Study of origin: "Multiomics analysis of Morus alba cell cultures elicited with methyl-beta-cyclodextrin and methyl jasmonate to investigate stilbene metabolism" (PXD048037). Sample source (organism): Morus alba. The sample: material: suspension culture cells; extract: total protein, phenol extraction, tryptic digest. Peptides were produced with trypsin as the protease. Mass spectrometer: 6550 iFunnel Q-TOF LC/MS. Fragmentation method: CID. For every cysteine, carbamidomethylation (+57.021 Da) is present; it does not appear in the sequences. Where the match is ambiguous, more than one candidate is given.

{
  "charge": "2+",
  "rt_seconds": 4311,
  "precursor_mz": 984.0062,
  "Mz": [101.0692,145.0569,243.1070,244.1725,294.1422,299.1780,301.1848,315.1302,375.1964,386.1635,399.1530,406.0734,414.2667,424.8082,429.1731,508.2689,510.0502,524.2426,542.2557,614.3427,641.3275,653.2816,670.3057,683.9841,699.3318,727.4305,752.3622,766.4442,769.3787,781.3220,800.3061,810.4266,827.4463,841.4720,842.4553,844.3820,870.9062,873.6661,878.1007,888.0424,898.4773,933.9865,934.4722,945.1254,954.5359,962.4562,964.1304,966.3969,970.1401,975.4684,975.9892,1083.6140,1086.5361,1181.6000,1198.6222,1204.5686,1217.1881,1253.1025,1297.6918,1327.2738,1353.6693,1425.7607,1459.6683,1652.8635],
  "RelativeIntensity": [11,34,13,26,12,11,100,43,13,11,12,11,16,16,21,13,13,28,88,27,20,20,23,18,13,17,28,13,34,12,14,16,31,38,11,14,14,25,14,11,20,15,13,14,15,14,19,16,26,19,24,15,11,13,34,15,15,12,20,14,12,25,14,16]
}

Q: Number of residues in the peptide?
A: A total of 18 residues.

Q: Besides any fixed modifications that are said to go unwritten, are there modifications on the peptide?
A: No, none to report.

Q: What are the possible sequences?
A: DAQNLQVDELNLAEIGPK 0.99

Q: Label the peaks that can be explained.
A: y3 301.1848, b5 542.2557, b3 315.1302, y8 841.4720, y11 1198.6222, b7 769.3787, b5-H2O 524.2426, b7-NH3 752.3622, y6 614.3427, y13 1425.7607, b6 670.3057, b4 429.1731, y12 1297.6918, b6-NH3 653.2816, y7 727.4305, y4 414.2667, y15 1652.8635, y10 1083.6140, internal QN 243.1070, y11-NH3 1181.6000, b12 1353.6693, Q immonium 101.0692

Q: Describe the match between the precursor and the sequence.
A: The error is -1.5 ppm, given a calculated m/z of 984.0076.

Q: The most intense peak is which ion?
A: m/z 301.1848 = y3; the last 3 residues (GPK), charge 1+.

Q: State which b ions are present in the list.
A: b3, b4, b5, b6, b7 and b12.